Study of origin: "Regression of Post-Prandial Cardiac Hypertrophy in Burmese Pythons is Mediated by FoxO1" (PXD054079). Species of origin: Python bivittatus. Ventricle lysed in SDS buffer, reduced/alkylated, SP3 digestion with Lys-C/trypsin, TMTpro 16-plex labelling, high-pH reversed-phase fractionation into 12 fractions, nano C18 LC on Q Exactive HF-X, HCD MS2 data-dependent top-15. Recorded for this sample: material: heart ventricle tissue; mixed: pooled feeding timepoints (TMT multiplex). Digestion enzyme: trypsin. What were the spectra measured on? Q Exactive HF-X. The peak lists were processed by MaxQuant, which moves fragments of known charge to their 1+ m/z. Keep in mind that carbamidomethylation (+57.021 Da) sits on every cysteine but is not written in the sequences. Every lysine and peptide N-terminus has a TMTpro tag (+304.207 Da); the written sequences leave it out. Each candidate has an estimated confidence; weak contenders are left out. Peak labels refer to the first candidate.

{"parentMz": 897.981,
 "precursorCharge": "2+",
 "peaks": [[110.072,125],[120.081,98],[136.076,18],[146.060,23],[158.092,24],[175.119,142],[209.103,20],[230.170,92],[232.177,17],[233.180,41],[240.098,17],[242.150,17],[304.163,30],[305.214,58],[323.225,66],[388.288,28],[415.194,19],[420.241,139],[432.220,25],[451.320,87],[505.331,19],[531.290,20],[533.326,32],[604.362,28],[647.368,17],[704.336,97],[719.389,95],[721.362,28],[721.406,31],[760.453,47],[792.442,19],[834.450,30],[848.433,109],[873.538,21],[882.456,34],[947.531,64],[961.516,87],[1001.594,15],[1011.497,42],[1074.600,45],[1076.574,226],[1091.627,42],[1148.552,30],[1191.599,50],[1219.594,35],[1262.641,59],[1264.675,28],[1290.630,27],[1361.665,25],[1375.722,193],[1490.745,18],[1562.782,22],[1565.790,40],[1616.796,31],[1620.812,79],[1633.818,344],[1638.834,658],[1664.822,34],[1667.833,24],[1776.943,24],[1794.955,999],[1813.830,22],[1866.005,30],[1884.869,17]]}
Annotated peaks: y(1)-NH3 158.092, y(1) 175.119, y(2) 304.163, whole tag 305.214, y(3)-NH3 415.194, b(1) 420.241, y(3) 432.220, a(2) 505.331, y(4) 531.290, b(2) 533.326, b(3) 604.362, y(5)-NH3 704.336, b(4) 719.389, y(5) 721.362, y(6) 834.450, b(5) 848.433, y(7) 947.531, b(6) 961.516, b(7) 1074.600, y(8) 1076.574, y(9) 1191.599, y(10) 1262.641, b(8) 1264.675, y(11) 1375.722, prec 1794.955
Proposed peptide: DLADELLW[Trp->Kynurenin]VQER
P(correct): 0.90
Next best: none
Mods: oxidation to kynurenine on W8; Theoretical neutral mass: 1793.9484 Da; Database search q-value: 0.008; Protein: Spectrin beta chain, erythrocytic-like (LOC103067093, A0A9F2WA83); Protein positions: 1210-1221; Neutral mass: 1793.947 Da; Order not shown by the fragments: none